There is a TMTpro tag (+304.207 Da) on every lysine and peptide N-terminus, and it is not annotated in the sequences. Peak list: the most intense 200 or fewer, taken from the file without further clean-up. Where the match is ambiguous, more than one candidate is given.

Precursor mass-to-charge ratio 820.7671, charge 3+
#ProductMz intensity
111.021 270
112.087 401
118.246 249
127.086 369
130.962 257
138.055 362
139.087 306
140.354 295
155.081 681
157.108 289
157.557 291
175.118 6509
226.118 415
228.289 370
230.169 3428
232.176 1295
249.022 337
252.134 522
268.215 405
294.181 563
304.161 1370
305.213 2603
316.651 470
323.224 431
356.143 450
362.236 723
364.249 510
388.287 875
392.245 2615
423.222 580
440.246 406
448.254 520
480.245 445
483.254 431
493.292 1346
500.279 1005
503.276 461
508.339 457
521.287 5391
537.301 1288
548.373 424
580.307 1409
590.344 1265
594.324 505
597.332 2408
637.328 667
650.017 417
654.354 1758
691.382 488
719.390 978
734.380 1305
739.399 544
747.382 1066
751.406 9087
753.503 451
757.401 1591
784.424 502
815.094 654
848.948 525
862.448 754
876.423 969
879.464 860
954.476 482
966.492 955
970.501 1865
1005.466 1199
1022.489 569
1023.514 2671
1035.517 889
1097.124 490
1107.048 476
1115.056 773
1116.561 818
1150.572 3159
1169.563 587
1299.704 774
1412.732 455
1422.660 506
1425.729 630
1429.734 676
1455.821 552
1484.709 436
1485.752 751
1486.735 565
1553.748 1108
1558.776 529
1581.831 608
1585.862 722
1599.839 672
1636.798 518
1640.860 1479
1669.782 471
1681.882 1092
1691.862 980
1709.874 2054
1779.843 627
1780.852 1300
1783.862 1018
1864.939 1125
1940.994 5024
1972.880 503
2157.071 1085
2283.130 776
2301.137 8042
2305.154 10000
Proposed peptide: SEPEEEKGSQPGPPVER (99%)
Modifications: only the fixed ones
Theoretical neutral mass: 2459.2789 Da
Precursor error: +0.2 ppm
Bond coverage: 14 of 16
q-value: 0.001
Source protein: Band 4.1-like protein 2 (Epb41l2, O70318)
Specificity: one end was not made by the enzyme
Order not shown by the fragments: P3-E4, P14-V15
Annotated peaks: 175.118 [y(1)]; 304.161 [y(2)]; 500.279 [y(4)]; 597.332 [y(5)]; 654.354 [y(6)]; 751.406 [y(7)]; 879.464 [y(8)]; 966.492 [y(9)]; 1023.514 [y(10)]; 1455.821 [y(11)]; 970.501 [y(15)^2]; 392.245 [b(1)]; 521.287 [b(2)]; 747.382 [b(4)]; 876.423 [b(5)]; 1005.466 [b(6)]; 719.390 [b(7)^2]; 1581.831 [b(9)]; 1709.874 [b(10)]; 157.108 [y(1)-H2O]; 483.254 [y(4)-NH3]; 580.307 [y(5)-NH3]; 637.328 [y(6)-NH3]; 734.380 [y(7)-NH3]; 784.424 [y(12)-NH3^2]; 848.948 [y(13)-NH3^2]; 503.276 [b(2)-H2O]; 1691.862 [b(10)-H2O]; 364.249 [a(1)]; 493.292 [a(2)]; 590.344 [a(3)]; 1681.882 [a(10)]; 815.094 [precursor-NH3^3]; 127.086 [int PG-CO]; 155.081 [int PG]; 226.118 [int QP]; 252.134 [int PGP]; 294.181 [int PPV]; 356.143 [int EPE]; 423.222 [int PPVE]; 448.254 [int PGPPV]; 112.087 [imm(R-NH3)]; 305.213 [intact tag]

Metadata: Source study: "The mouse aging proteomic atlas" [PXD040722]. Taxonomy: Mus musculus. Proteins were digested with trypsin. Spectra from Orbitrap Fusion Lumos.